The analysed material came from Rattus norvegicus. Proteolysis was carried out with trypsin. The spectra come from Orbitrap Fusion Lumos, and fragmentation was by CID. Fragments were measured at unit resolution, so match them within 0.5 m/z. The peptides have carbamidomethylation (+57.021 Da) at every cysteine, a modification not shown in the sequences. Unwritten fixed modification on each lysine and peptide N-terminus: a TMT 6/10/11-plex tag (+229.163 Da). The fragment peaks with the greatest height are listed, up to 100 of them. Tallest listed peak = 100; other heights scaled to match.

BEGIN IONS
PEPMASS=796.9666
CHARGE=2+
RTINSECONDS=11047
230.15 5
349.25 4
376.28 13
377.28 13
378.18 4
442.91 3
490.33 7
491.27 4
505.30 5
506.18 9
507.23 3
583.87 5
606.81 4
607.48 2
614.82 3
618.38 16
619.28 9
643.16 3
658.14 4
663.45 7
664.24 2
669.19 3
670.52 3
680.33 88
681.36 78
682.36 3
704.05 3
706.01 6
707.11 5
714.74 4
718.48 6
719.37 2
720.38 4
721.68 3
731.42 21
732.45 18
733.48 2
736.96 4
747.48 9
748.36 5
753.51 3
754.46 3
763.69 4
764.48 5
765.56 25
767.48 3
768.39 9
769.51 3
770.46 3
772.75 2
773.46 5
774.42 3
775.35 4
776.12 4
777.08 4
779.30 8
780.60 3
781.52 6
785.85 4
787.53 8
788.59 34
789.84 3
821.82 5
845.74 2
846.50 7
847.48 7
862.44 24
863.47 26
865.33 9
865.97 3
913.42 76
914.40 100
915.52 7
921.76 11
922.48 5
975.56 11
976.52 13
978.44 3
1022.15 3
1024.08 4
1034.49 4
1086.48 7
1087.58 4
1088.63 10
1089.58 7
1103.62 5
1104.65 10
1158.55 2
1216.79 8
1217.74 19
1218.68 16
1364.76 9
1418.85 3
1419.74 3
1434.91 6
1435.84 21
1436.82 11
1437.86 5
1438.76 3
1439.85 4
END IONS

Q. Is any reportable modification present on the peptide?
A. No modifications to list.

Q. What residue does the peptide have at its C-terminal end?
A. K, that is, lysine.

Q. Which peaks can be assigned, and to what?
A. 376.28: y1, 505.30: y2, 731.42: y4, 846.50: y5, 1103.62: y7, 1216.79: y8, 377.28: b1, 490.33: b2, 747.48: b4, 862.44: b5, 1088.63: b7, 1217.74: b8, 349.25: a1, 618.38: y3 or b3, 975.56: y6 or b6, 378.18: b1 iso1, 748.36: b4 iso1, 1089.58: b7 iso1, 1218.68: b8 iso1

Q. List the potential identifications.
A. FLQEDILEK
How sure: 99%

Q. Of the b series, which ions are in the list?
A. b1, b2, b4, b5, b7 and b8.

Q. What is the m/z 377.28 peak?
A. At m/z 377.28: b1, corresponding to the first residue (F), charge 1+.

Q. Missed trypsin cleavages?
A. It has none.